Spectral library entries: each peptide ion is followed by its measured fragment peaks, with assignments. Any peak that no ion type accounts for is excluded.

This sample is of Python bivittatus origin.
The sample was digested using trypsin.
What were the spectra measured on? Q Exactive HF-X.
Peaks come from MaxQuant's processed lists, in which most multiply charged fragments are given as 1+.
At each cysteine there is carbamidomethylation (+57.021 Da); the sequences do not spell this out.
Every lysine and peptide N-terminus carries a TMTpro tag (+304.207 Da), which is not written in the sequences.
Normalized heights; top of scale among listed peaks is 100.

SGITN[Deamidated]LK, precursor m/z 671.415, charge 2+
(305.214,23) tag ion
(364.251,4) a(1)
(392.246,10) b(1)
(449.268,10) b(2)
(451.320,46) y(1)
(534.357,12) a(3)
(562.352,24) b(3)
(564.404,71) y(2)
(663.400,17) b(4)
(679.430,22) y(3)
(778.426,58) b(5)
(780.479,15) y(4)
(891.511,12) b(6)
(950.583,5) y(6)
(1341.823,100) p
Confidence in the match: high, 99%

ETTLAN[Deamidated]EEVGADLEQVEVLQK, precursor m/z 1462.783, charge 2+
(305.214,13) tag ion
(357.177,4) internal-EQV
(406.262,5) a(1)
(434.257,35) b(1)
(451.320,66) y(1)
(486.219,5) internal-DLEQ
(535.305,20) b(2)
(561.368,4) y(2)-H2O
(562.351,13) y(2)-NH3
(579.379,48) y(2)
(608.355,4) a(3)
(618.341,5) b(3)-H2O
(636.352,30) b(3)
(692.462,73) y(3)
(721.441,9) a(4)
(731.425,8) b(4)-H2O
(749.436,39) b(4)
(791.531,35) y(4)
(820.473,44) b(5)
(902.562,5) y(5)-H2O
(920.573,41) y(5)
(935.500,70) b(6)
(1019.640,22) y(6)
(1036.547,4) a(7)
(1064.542,34) b(7)
(1129.681,8) y(7)-H2O
(1147.700,17) y(7)
(1165.588,7) a(8)
(1175.575,5) b(8)-H2O
(1193.585,72) b(8)
(1264.656,4) a(9)
(1276.743,14) y(8)
(1292.654,55) b(9)
(1349.674,21) b(10)
(1389.828,19) y(9)
(1420.711,16) b(11)
(1504.853,13) y(10)
(1535.739,32) b(12)
(1575.889,5) y(11)
(1632.912,29) y(12)
(1648.824,11) b(13)
(1731.981,13) y(13)
(1777.866,16) b(14)
(1861.020,6) y(14)
(1905.927,12) b(15)
(1990.063,9) y(15)
(2004.998,10) b(16)
(2134.032,12) b(17)
(2176.138,5) y(17)
(2233.100,9) b(18)
(2346.196,7) b(19)
(2474.258,5) b(20)
(2924.557,100) p
Confidence in the match: high, 99%

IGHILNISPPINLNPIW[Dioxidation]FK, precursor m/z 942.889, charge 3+
(110.072,10) imm H
(120.081,8) imm F
(183.149,11) internal-PI-CO
(185.092,5) internal-SP
(211.144,8) internal-PI
(228.135,9) internal-LN
(305.214,10) tag ion
(308.197,10) internal-PPI
(325.187,4) internal-PIN
(418.298,11) b(1)
(422.240,19) internal-PPIN
(429.214,6) internal-PIW[Dioxidation]
(451.320,41) y(1)
(475.320,7) b(2)
(535.323,14) internal-PPINL
(576.856,6) b(8)²⁺
(584.385,5) a(3)
(598.388,22) y(2)
(612.378,51) b(3)
(616.874,4) b(9)-NH3²⁺
(649.366,19) internal-PPINLN
(697.469,5) a(4)
(725.462,38) b(4)
(799.432,12) y(3)-NH3
(816.456,34) y(3)
(838.547,24) b(5)
(952.589,51) b(6)
(1026.594,100) y(5)
(1037.674,4) a(7)
(1065.673,36) b(7)
(1124.708,6) a(8)
(1134.693,57) b(8)-H2O
(1140.638,19) y(6)
(1152.704,35) b(8)
(1367.764,8) y(8)
(1674.952,43) y(11)
Confidence in the match: fairly high, 90%

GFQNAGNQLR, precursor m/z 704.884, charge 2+
(112.087,2) imm R-NH3
(158.092,4) y(1)-NH3
(175.119,17) y(1)
(243.109,3) internal-NAG
(271.176,2) y(2)-NH3
(288.203,2) y(2)
(305.214,2) tag ion
(362.236,6) b(1)
(399.235,2) y(3)-NH3
(416.261,2) y(3)
(481.309,3) a(2)
(509.304,6) b(2)
(513.278,3) y(4)-NH3
(587.326,3) y(5)
(637.363,7) b(3)
(658.363,5) y(6)
(751.406,11) b(4)
(755.380,3) y(7)-NH3
(772.406,4) y(7)
(822.443,7) b(5)
(879.464,3) b(6)
(900.464,4) y(8)
(976.480,2) b(7)-NH3
(993.507,6) b(7)
(1047.533,4) y(9)
(1104.539,2) b(8)-NH3
(1121.565,6) b(8)
(1408.760,100) p
Confidence in the match: high, 99%

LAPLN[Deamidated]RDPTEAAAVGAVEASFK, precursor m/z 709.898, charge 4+
(120.081,10) imm F
(143.118,3) internal-AV-CO
(157.097,1) internal-VG
(171.113,3) internal-AV
(201.123,2) internal-LN[Deamidated]-CO
(228.134,5) internal-AVG
(229.118,6) internal-LN[Deamidated]
(300.155,2) internal-AVE
(305.214,4) tag ion
(418.298,5) b(1)
(451.320,39) y(1)
(489.336,8) b(2)
(586.388,2) b(3)
(598.389,27) y(2)
(667.410,2) y(3)-H2O
(685.421,29) y(3)
(699.473,2) b(4)
(738.448,2) y(4)-H2O
(756.458,15) y(4)
(814.501,2) b(5)
(867.490,4) y(5)-H2O
(885.501,9) y(5)
(1085.630,4) b(7)
(1394.760,3) b(10)-H2O
(1412.770,18) b(10)
(1483.807,35) b(11)
(1526.848,3) a(12)
(1536.832,2) b(12)-H2O
(1554.844,59) b(12)
(1597.887,4) a(13)
(1607.871,3) b(13)-H2O
(1625.881,100) b(13)
(1696.958,2) a(14)
(1706.938,1) b(14)-H2O
(1724.950,22) b(14)
(1781.972,58) b(15)
(1825.014,5) a(16)
(1853.009,56) b(16)
(1924.085,1) a(17)
(1952.075,6) b(17)
(2081.119,3) b(18)
(2221.173,3) b(20)-H2O
Confidence in the match: high, 99%